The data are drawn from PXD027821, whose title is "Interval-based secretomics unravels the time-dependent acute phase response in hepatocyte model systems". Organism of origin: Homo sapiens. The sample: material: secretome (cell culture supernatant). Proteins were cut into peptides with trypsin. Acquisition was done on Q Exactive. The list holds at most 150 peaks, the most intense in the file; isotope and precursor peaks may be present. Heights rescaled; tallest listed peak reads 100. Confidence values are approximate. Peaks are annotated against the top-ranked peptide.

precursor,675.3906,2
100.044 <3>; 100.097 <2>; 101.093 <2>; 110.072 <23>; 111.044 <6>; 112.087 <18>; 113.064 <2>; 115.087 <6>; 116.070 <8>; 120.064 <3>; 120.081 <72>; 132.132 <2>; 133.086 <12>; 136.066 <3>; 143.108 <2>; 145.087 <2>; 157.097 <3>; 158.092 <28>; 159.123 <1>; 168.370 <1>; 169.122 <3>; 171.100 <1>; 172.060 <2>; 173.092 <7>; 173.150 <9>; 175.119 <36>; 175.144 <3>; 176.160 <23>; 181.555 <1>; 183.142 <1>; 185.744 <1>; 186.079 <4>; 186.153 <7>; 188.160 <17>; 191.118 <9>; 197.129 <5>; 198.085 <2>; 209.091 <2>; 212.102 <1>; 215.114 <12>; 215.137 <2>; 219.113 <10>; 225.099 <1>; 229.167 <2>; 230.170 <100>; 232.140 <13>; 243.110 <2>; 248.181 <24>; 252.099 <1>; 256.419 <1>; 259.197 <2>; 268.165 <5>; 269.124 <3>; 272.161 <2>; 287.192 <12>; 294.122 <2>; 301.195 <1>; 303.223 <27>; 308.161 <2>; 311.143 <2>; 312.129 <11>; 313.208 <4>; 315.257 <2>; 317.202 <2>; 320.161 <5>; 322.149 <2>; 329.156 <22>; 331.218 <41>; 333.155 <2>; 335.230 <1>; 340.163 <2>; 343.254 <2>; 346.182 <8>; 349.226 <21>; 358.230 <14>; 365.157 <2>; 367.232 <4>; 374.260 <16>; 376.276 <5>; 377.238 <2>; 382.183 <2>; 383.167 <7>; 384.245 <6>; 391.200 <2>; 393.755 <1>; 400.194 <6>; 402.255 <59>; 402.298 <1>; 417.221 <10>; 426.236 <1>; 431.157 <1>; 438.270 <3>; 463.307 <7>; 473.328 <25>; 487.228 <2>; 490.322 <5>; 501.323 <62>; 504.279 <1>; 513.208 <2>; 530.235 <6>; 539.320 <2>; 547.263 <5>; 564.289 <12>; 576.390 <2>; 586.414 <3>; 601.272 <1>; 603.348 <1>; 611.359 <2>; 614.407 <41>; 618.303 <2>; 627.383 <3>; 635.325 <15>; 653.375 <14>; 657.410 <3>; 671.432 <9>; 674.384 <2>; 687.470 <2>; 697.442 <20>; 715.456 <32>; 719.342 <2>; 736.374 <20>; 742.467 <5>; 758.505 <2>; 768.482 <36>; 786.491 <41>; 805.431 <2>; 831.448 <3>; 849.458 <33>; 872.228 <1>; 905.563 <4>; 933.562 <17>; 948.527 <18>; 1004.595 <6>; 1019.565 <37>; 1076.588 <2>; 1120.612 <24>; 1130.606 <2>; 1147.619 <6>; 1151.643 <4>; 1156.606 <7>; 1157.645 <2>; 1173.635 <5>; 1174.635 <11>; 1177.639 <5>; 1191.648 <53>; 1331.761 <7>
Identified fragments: immonium R-NH3 at 112.087 | immonium F at 120.081 | y1-NH3+ at 158.092 | int TA at 173.092 | y1+ at 175.119 | int AF-CO at 191.118 | int LT-H2O at 197.129 | y2-NH3+ at 215.114 | int LT at 215.137 | int AF at 219.113 | tag ion at 230.170 | y2+ at 232.140 | int ANG at 243.110 | a1+ at 303.223 | int TAF at 320.161 | y3-NH3+ at 329.156 | b1+ at 331.218 | int FAN at 333.155 | y3+ at 346.182 | a2+ at 374.260 | b2-H2O+ at 384.245 | int TAFA at 391.200 | y4-NH3+ at 400.194 | b2+ at 402.255 | y4+ at 417.221 | a3+ at 473.328 | b3+ at 501.323 | y5-NH3+ at 547.263 | y5+ at 564.289 | a4+ at 586.414 | b4+ at 614.407 | y6-NH3+ at 618.303 | y6+ at 635.325 | b5-H2O+ at 697.442 | b5+ at 715.456 | y7-NH3+ at 719.342 | y7+ at 736.374 | b6-H2O+ at 768.482 | b6+ at 786.491 | y8-H2O+ at 831.448 | y8+ at 849.458 | a7+ at 905.563 | b7+ at 933.562 | y9+ at 948.527 | b8+ at 1004.595 | y10+ at 1019.565 | b10-H2O+ at 1157.645
Peptide: [TMT6plex]-TAVLTAFANGR (very strong)
PTMs: a TMT 6/10/11-plex tag on the N-terminus
Elemental formula: C57[13C]4H101N16[15N]O17
Theoretical neutral mass: 1348.7666 Da
Precursor mass error: +0.0 ppm
Cleavages seen: 10 of 10
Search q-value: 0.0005
Residues the ladder does not order: none